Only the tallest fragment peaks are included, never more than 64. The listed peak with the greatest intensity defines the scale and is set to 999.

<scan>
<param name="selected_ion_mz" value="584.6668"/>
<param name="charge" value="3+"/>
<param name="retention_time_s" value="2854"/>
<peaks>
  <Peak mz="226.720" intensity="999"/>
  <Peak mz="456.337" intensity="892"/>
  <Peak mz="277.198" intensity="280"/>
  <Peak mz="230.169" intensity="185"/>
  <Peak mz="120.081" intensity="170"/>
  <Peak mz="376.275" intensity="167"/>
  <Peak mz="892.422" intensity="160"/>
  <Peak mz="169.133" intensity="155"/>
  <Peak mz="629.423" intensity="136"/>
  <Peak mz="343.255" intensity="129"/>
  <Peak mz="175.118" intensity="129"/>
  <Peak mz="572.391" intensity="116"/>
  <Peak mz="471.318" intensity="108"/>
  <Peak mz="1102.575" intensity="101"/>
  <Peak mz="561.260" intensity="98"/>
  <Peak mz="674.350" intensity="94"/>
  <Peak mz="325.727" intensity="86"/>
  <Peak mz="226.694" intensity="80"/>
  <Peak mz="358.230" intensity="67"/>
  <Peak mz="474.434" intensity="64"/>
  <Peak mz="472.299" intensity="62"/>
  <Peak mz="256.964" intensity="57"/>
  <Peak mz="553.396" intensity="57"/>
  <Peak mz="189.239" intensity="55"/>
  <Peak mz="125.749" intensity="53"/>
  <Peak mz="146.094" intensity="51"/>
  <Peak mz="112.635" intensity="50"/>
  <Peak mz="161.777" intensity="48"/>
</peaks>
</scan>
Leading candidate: (tmt)-LLPPPLSMLQEER, 0.99
Modified residues: a TMT 6/10/11-plex tag on the N-terminus | Calculated monoisotopic mass: 1750.9854 Da | Matched intensity: 40% | Bond coverage: 8 of 12 | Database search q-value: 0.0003 | Order not fixed by the main ion series: P5-L6, S7-M8, Q10-E12
Fragment ions:
b2 456.337
cleaved tag 230.169
y7 892.422
b1 343.255
y1 175.118
y9 1102.575
y4 561.260
y5 674.350
b3 553.396

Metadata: Sample organism: Arabidopsis thaliana. Sample conditions: material: whole seedlings. Digestion of the proteins employed trypsin. Peptides were fragmented with HCD and the spectra were recorded on Q Exactive.